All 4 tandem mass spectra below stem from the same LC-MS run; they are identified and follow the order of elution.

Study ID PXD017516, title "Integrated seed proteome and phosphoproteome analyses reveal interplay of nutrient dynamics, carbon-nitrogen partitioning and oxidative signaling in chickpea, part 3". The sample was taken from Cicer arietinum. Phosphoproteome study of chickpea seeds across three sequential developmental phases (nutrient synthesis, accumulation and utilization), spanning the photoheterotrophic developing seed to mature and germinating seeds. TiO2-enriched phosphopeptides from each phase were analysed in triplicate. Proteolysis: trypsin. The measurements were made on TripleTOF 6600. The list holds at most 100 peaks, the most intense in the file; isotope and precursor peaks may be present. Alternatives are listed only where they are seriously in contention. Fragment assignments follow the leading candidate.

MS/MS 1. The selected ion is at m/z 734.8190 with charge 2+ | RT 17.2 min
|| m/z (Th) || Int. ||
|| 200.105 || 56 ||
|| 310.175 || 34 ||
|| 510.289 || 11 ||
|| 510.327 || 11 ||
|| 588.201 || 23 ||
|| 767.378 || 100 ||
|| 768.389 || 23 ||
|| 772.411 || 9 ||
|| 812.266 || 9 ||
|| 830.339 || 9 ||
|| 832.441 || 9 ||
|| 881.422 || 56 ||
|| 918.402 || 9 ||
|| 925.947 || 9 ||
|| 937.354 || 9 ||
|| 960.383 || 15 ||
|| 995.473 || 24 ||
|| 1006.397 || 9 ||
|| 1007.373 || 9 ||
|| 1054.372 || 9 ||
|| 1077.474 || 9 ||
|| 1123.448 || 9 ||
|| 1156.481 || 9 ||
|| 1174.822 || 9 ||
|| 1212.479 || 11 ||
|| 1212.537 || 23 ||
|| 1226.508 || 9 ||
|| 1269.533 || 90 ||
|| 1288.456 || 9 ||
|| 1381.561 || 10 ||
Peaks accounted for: 310.175 = y2 | 510.289 = y4 | 767.378 = y6 | 881.422 = y7 | 995.473 = y8 | 1212.537 = y10 | 1269.533 = y11 | 200.105 = b2
Rank 1: AQGGC[+57.0215]NNPC[+57.0215]TVYK
Certainty: almost certain, 99%
PTMs: carbamidomethylation on C5 and carbamidomethylation on C9; Calculated mass: 1467.6235 Da; Precursor mass error: -0.0 ppm; Share of listed intensity explained: 62%; Backbone bonds with an ion: 7 of 12; Order not fixed by the main ion series: A1-Q2, G4-C5, P8-C9, T10-V11, Y12-K13

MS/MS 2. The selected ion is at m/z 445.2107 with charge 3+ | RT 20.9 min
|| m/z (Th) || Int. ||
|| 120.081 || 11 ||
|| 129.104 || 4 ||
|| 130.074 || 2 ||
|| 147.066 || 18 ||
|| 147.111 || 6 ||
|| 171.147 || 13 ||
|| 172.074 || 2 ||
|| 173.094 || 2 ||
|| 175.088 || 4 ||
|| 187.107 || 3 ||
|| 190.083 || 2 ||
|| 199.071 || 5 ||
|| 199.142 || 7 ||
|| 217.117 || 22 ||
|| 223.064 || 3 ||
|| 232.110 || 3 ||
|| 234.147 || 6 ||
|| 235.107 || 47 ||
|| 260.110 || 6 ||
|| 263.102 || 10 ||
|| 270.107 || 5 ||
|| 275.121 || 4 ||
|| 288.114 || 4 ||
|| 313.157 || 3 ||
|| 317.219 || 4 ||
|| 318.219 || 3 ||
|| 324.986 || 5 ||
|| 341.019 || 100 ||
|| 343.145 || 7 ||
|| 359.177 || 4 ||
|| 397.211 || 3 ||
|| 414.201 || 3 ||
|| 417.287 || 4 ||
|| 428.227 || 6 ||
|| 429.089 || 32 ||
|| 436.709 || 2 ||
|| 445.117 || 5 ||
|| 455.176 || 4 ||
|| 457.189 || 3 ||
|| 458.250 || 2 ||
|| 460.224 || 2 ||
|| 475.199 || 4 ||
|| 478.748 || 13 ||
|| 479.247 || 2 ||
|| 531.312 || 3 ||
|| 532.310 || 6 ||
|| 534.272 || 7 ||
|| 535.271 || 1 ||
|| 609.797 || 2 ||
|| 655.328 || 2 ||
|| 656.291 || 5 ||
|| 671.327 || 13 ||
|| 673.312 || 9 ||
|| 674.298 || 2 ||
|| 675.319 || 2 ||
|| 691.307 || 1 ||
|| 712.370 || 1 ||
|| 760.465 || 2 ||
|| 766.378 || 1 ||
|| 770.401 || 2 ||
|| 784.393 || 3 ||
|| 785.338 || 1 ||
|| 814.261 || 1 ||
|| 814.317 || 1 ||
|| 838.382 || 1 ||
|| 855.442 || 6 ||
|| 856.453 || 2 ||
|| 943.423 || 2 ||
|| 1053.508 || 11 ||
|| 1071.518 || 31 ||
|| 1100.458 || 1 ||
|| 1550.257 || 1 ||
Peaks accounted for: 147.111 = y1 | 234.147 = y2 | 397.211 = y3 | 534.272 = y4 | 671.327 = y5 | 855.442 = y7 | 428.227 = y7(2+) | 478.748 = y8(2+) | 1071.518 = y9 | 609.797 = y10(2+) | 263.102 = b2 | 1100.458 = b9 | 129.104 = y1-H2O | 217.117 = y2-NH3 | 1053.508 = y9-H2O | 235.107 = a2 | 120.081 = immonium F | 479.247 = y8(2+) isotope | 535.271 = y4 isotope | 856.453 = y7 isotope
Rank 1: DFDTAIHHYSK
Certainty: almost certain, 99%
PTMs: none; Calculated mass: 1332.6099 Da; Precursor mass error: +0.3 ppm; Share of listed intensity explained: 39%; Backbone bonds with an ion: 9 of 10; Order not fixed by the main ion series: A5-I6

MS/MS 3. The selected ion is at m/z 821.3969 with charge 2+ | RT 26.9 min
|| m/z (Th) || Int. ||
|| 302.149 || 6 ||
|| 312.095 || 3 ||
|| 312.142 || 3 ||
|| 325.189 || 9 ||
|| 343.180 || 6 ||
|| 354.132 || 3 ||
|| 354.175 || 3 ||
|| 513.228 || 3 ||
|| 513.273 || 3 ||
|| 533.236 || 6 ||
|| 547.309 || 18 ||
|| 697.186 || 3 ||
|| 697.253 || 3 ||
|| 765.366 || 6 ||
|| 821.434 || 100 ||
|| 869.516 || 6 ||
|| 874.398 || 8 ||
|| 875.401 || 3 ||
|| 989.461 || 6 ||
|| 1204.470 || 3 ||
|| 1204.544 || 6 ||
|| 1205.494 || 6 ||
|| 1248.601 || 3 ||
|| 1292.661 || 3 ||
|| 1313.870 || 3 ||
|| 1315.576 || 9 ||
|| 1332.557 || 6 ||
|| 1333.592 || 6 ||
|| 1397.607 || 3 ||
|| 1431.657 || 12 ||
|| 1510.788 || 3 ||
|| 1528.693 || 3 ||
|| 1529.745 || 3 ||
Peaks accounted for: 547.309 = y4 | 874.398 = y7 | 1204.544 = y10 | 1332.557 = y11 | 1431.657 = y12 | 1528.693 = y13 | 1315.576 = y11-NH3 | 325.189 = internal PVQ | 875.401 = y7 isotope
Rank 1: IPVQSENPDDWSVR
Certainty: highly likely, 90%
PTMs: none; Calculated mass: 1640.7794 Da; Precursor mass error: -0.1 ppm; Share of listed intensity explained: 28%; Backbone bonds with an ion: 6 of 13; Order not fixed by the main ion series: S5-N7, P8-D10, W11-R14

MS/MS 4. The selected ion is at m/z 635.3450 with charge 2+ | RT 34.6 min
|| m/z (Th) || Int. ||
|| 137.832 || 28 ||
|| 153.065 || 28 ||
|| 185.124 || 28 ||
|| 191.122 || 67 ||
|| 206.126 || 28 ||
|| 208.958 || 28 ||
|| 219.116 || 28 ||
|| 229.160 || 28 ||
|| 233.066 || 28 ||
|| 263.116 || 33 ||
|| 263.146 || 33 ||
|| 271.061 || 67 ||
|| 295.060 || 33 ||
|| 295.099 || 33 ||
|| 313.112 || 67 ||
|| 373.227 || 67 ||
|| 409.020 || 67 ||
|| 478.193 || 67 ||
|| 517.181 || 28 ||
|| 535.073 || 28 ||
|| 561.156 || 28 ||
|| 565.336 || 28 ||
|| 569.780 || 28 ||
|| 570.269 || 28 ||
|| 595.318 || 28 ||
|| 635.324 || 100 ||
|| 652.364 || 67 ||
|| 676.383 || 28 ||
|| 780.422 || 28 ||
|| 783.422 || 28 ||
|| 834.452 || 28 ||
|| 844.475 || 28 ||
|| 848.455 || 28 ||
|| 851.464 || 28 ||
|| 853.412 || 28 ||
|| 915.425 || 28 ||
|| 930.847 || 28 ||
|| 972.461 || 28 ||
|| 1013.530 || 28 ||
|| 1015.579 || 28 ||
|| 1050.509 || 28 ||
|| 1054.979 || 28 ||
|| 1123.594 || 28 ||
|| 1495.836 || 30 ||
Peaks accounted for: 565.336 = y5 | 652.364 = y6 | 780.422 = y7 | 851.464 = y8 | 219.116 = b2 | 1123.594 = b11 | 834.452 = y8-NH3 | 191.122 = a2
Rank 1: AFSLAQSIFTGK
Certainty: almost certain, 99%
PTMs: none; Calculated mass: 1268.6765 Da; Precursor mass error: -0.8 ppm; Share of listed intensity explained: 19%; Backbone bonds with an ion: 6 of 11; Order not fixed by the main ion series: A1-F2, S3-L4, I8-G11